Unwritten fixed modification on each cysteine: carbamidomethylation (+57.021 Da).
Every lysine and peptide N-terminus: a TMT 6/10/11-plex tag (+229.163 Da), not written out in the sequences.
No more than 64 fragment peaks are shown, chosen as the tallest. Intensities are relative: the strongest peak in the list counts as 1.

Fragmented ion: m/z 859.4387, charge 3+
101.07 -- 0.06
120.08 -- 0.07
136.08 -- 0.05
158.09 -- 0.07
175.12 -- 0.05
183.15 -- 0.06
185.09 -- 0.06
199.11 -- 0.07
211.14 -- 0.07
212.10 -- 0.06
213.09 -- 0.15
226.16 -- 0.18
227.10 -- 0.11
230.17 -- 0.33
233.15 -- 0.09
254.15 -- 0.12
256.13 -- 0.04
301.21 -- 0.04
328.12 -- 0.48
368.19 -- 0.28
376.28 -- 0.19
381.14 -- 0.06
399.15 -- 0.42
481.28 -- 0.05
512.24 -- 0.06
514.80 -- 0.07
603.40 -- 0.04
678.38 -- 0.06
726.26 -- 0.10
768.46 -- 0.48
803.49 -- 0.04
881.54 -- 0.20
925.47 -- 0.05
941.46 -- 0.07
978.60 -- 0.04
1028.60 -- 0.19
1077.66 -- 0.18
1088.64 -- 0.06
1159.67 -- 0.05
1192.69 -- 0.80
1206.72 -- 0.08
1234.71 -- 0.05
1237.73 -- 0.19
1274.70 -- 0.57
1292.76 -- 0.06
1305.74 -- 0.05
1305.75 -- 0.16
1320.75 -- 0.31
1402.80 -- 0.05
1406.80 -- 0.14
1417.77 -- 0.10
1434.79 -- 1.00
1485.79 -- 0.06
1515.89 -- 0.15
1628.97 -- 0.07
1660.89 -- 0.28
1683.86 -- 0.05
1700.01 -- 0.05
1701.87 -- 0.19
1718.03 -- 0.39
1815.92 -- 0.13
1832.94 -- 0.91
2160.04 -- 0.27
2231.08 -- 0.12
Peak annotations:
m/z 101.07: imm. Q
m/z 183.15: int(IP-CO)
m/z 185.09: int(PD-CO)
m/z 199.11: int(PE-CO)
m/z 211.14: int(IP)
m/z 212.10: int(NP)
m/z 213.09: int(PD)
m/z 227.10: int(PE)
m/z 230.17: whole tag
m/z 233.15: y2
m/z 328.12: int(DPD)
m/z 399.15: int(PEGD)
m/z 512.24: int(PDDAL)
m/z 768.46: b5
m/z 881.54: b6
m/z 978.60: b7
m/z 1077.66: b8
m/z 1192.69: b9
m/z 1292.76: a10
m/z 1320.75: b10
m/z 1406.80: a11
m/z 1417.77: b11-NH3
m/z 1434.79: b11
m/z 1660.89: b13
m/z 1815.92: b15-NH3
m/z 1832.94: b15
m/z 2160.04: b18
m/z 2231.08: b19
Top hit: GIRPDIPVDQNPEGDPDDALIT
How sure: confident, 99%
Next best: -
Modifications: only the fixed ones | Molecular formula: C108[13C]4H179N28[15N]O40 | Precursor error: -1.0 ppm | Protein: C-terminal processing peptidase-3, periplasmic (ctp, Q0KET9) | Species: Cupriavidus necator | Measured neutral mass: 2575.294 Da | Peptide ends: one end was not made by the enzyme

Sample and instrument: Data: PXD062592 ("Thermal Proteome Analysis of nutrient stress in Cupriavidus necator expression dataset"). Organism(s): Cupriavidus necator H16. Digestion of the proteins employed trypsin. Recorded on Q Exactive. Processing: isotope clusters collapsed and converted to charge 1; other peaks left as measured.